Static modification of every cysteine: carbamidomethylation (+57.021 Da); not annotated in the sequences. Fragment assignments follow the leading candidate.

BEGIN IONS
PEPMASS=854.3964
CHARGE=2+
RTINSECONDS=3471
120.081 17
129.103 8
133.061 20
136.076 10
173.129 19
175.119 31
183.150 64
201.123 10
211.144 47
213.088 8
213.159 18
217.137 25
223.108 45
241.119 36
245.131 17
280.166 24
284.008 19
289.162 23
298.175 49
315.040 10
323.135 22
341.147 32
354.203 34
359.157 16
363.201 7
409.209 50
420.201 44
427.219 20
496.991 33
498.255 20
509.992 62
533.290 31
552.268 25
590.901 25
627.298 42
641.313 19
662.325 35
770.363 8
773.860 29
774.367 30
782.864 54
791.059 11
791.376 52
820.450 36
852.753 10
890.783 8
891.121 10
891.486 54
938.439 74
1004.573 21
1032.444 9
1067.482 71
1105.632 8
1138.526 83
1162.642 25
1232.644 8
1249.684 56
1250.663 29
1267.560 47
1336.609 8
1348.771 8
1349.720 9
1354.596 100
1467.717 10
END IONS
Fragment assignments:
* 1354.596 = y11
* 1138.526 = y9
* 938.439 = y7
* 1067.482 = y8
* 183.150 = internal PL-CO
* 782.864 = y13^2+
* 791.376 = y6
* 298.175 = internal PLS
* 211.144 = internal PL
* 1267.560 = y10
* 223.108 = b2-H2O
* 420.201 = y3
* 627.298 = internal PLSEAE
* 241.119 = b2
* 662.325 = y5
* 354.203 = b3
* 533.290 = y4
* 175.119 = y1
* 774.367 = y13-NH3^2+
* 773.860 = y13-H2O^2+
* 217.137 = internal IM-CO
* 552.268 = b5-H2O
* 280.166 = internal PLS-H2O
* 289.162 = y2
* 498.255 = internal PLSEA
* 427.219 = internal PLSE
* 641.313 = b6
* 173.129 = internal LS-CO
* 120.081 = immonium F
* 245.131 = internal IM
* 201.123 = internal LS
* 770.363 = b7
Best candidate: [Acetyl]-TPLSEAEFEEIMNR [0.99]
Precursor error: -2.3 ppm
Matched intensity: 65%
Source protein: Cleavage and polyadenylation specificity factor subunit 6 (CPSF6, Q16630)
Position in protein: 407-420
Precursor neutral mass: 1706.778 Da

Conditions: The biological source of the sample is Homo sapiens. The sample was digested using trypsin. Fragmentation used: HCD.